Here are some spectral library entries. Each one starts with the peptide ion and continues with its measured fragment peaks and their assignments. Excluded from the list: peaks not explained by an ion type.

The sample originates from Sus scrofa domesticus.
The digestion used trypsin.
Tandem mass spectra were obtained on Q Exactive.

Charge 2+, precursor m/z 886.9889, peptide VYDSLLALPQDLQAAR
101.071/7% imm(Q)
136.076/57% imm(Y)
173.129/5% int SL-CO
175.119/12% y1
183.113/4% int SL-H2O
185.128/4% int LA
199.180/5% int LL-CO
201.123/10% int SL
203.066/3% int DS
226.119/6% int PQ
227.176/5% int LL
235.144/9% a2
251.102/6% int YD-CO
263.139/7% b2
279.097/5% int YD
296.197/4% int SLL-H2O
298.141/7% int DSL-H2O
298.211/4% int LLA
314.208/6% int SLL
316.151/7% int DSL
339.203/9% int LPQ
341.145/5% int PQD
348.120/6% int YDS-H2O
366.130/6% int YDS
378.166/6% b3
385.246/4% int SLLA
429.237/5% int DSLL
447.189/4% b4-H2O
558.337/20% y5
578.283/4% b5
673.366/4% y6
881.451/6% y8-NH3
898.474/100% y8
1011.560/28% y9
1082.596/36% y10
1195.682/22% y11
1308.767/3% y12
Match confidence: 0.90

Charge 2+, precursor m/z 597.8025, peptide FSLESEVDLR
102.055/25% imm(E)
120.081/100% imm(F)
175.119/17% y1
207.113/30% a2
235.108/21% b2
288.202/71% y2
316.150/10% int SEV
330.182/13% b3-H2O
344.145/79% int EVD
386.201/10% y3-NH3
457.228/21% int EVDL
718.373/59% y6
829.402/10% y7-H2O
847.415/50% y7
942.493/12% y8-H2O
960.498/38% y8
1047.526/19% y9
Match confidence: 0.99

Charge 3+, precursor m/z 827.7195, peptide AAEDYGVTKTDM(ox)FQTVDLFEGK
101.071/30% imm(Q)
102.055/34% imm(E)
115.087/38% a2
120.081/84% imm(F)
129.102/100% y1-H2O
130.086/16% y1-NH3
136.076/73% imm(Y)
143.081/62% b2
147.113/27% y1
173.092/9% int AE-CO
173.129/9% int VT-CO
186.124/8% y2-H2O
201.086/16% int AE
201.123/16% int VT
204.134/36% y2
227.067/10% int ED-H2O
229.118/11% int DL
230.150/24% int TK
245.075/14% int ED
272.124/13% b3
315.165/21% y3-H2O
316.113/13% int AED
316.150/10% y3-NH3
333.175/19% y3
336.119/9% int DYG
387.150/14% b4
480.246/25% y4
708.354/22% y6
807.425/17% y7
888.421/8% y15++
908.473/26% y8
Match confidence: 0.99

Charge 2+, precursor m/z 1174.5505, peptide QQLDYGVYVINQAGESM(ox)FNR
101.071/25% a1
120.081/100% imm(F)
129.066/16% int AG
136.076/50% imm(Y)
175.119/37% y1
239.114/38% b2-H2O
240.098/61% b2-NH3
257.124/40% b2
352.199/14% b3-H2O
353.181/22% b3-NH3
467.224/43% b4-H2O
468.208/58% b4-NH3
606.300/18% y5-CH4SO
631.271/30% b5-NH3
688.293/50% b6-NH3
786.376/14% b7-H2O
787.363/27% b7-NH3
792.357/24% y7-CH4SO
856.361/26% y7
927.391/31% y8
1055.454/16% y9
1105.498/53% y10-CH4SO
1165.532/14% precursor-H2O++
1169.501/48% y10
1218.590/64% y11-CH4SO
1282.585/52% y11
1317.658/44% y12-CH4SO
1381.653/24% y12
1480.713/67% y13-CH4SO
1544.728/39% y13
1636.803/25% y15-CH4SO
Match confidence: 0.99